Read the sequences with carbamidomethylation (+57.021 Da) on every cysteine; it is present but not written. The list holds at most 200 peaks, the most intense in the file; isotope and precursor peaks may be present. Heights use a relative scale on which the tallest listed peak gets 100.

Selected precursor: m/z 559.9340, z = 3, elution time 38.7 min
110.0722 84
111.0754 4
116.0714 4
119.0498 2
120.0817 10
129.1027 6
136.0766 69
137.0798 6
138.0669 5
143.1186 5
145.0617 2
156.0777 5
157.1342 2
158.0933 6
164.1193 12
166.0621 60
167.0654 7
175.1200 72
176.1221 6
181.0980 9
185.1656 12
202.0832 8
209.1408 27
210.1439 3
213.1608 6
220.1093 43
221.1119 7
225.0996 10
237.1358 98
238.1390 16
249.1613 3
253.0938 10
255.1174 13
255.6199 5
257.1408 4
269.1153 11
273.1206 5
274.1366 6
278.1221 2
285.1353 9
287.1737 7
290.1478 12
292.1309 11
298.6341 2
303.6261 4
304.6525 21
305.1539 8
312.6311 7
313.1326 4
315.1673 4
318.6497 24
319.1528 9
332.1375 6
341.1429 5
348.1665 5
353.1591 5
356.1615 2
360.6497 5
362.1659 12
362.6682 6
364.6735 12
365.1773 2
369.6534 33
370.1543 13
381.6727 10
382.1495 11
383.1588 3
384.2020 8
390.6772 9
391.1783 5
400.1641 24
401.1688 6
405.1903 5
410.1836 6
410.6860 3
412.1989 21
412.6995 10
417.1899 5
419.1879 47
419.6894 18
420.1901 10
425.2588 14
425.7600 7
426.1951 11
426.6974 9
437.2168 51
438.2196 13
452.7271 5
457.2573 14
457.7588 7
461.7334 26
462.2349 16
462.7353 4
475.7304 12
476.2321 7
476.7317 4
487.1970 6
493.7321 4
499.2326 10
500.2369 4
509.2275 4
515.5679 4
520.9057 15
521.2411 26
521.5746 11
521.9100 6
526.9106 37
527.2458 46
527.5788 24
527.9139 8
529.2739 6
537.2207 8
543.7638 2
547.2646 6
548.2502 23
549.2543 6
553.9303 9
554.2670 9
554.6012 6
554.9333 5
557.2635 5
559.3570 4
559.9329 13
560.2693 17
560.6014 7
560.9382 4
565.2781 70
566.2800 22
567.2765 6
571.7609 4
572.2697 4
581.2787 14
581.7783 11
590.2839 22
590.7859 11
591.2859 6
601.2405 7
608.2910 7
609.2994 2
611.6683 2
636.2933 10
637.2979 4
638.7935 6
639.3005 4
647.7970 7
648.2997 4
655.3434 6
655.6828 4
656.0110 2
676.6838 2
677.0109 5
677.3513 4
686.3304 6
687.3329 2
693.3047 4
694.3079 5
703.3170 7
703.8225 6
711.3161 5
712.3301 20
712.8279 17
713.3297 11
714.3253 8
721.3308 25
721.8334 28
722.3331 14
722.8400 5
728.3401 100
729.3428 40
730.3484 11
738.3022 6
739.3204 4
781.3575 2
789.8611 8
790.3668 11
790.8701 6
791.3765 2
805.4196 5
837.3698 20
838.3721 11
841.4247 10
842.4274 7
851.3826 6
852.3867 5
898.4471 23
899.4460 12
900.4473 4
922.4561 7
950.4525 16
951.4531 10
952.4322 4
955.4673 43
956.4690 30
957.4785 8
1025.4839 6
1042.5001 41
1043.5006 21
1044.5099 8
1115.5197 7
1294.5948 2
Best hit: VHFDHSGGLYQFDR, 0.99
Chemical formula: C76H104N22O22 | Monoisotopic mass: 1676.7696 Da | Error: +6.3 ppm | Matched intensity: 72% | Bonds covered: 13 of 13 | Taxon: Homo sapiens | Neutral mass: 1676.780 Da
Annotated peaks:
| m/z | ion |
|---|---|
| 110.07 | imm(H) |
| 111.08 | imm(H) 13C |
| 120.08 | imm(F) |
| 136.08 | imm(Y) |
| 137.08 | imm(Y) 13C |
| 145.06 | SG internal |
| 158.09 | y1-NH3 |
| 175.12 | y1 |
| 176.12 | y1 13C |
| 202.08 | SGG internal |
| 209.14 | a2 |
| 210.14 | a2 13C |
| 225.10 | HS internal |
| 237.14 | b2 |
| 238.14 | b2 13C |
| 253.09 | DH internal |
| 257.14 | HF-CO internal |
| 273.12 | y2-NH3 |
| 274.14 | y4-H2O 2+ |
| 285.14 | HF internal |
| 290.15 | y2 |
| 292.13 | YQ internal |
| 315.17 | SGGL internal |
| 318.65 | b5 2+ |
| 319.15 | b5 2+ 13C |
| 353.16 | b6-H2O 2+ |
| 356.16 | y5-NH3 2+ |
| 362.17 | b6 2+ |
| 362.67 | b6 2+ 13C |
| 364.67 | y5 2+ |
| 365.18 | y5 2+ 13C |
| 381.67 | b7-H2O 2+ |
| 384.20 | b3 |
| 390.68 | b7 2+ |
| 391.18 | b7 2+ 13C |
| 400.16 | HFD internal |
| 401.17 | HFD internal 13C |
| 410.18 | b8-H2O 2+ |
| 410.69 | b8-H2O 2+ 13C |
| 419.19 | b8 2+ |
| 419.69 | b8 2+ 13C |
| 420.19 | b8 2+ 13C2 |
| 437.22 | y3 |
| 438.22 | y3 13C |
| 462.23 | GLYQ internal |
| 475.73 | b9 2+ |
| 476.23 | b9 2+ 13C |
| 476.73 | b9 2+ 13C2 |
| 487.20 | FDHS internal |
| 499.23 | b4 |
| 500.24 | b4 13C |
| 526.91 | y13 3+ |
| 527.25 | y13 3+ 13C |
| 527.58 | y13 3+ 13C2 |
| 527.91 | y13 3+ 13C3 |
| 537.22 | HFDH internal |
| 547.26 | y4-H2O |
| 548.25 | y4-NH3 |
| 549.25 | y4-NH3 13C |
| 553.93 | prec-H2O 3+ |
| 554.27 | prec-H2O 3+ 13C |
| 554.60 | prec-H2O 3+ 13C2 |
| 554.93 | prec-H2O 3+ 13C3 |
| 557.26 | b10 2+ |
| 559.93 | prec 3+ |
| 560.27 | prec 3+ 13C |
| 560.60 | prec 3+ 13C2 |
| 560.94 | prec 3+ 13C3 |
| 565.28 | y4 |
| 566.28 | y4 13C |
| 581.28 | y10-H2O 2+ |
| 581.78 | y10-H2O 2+ 13C |
| 590.28 | y10 2+ |
| 590.79 | y10 2+ 13C |
| 591.29 | y10 2+ 13C2 |
| 636.29 | b5 |
| 637.30 | b5 13C |
| 638.79 | y11-H2O 2+ |
| 639.30 | y11-H2O 2+ 13C |
| 647.80 | y11 2+ |
| 648.30 | y11 2+ 13C |
| 711.32 | y5-NH3 |
| 712.33 | y12-H2O 2+ |
| 712.83 | y12-H2O 2+ 13C |
| 713.33 | y12-H2O 2+ 13C2 |
| 721.33 | y12 2+ |
| 721.83 | y12 2+ 13C |
| 722.33 | y12 2+ 13C2 |
| 722.84 | y12 2+ 13C3 |
| 728.34 | y5 |
| 729.34 | y5 13C |
| 730.35 | y5 13C2 |
| 789.86 | y13 2+ |
| 790.37 | y13 2+ 13C |
| 790.87 | y13 2+ 13C2 |
| 791.38 | y13 2+ 13C3 |
| 837.37 | b8 |
| 838.37 | b8 13C |
| 841.42 | y6 |
| 842.43 | y6 13C |
| 898.45 | y7 |
| 899.45 | y7 13C |
| 900.45 | y7 13C2 |
| 922.46 | a9 |
| 950.45 | b9 |
| 951.45 | b9 13C |
| 955.47 | y8 |
| 956.47 | y8 13C |
| 957.48 | y8 13C2 |
| 1042.50 | y9 |
| 1043.50 | y9 13C |
| 1044.51 | y9 13C2 |
| 1294.59 | y11 |

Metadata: Organism: Homo sapiens. Fragmented using HCD.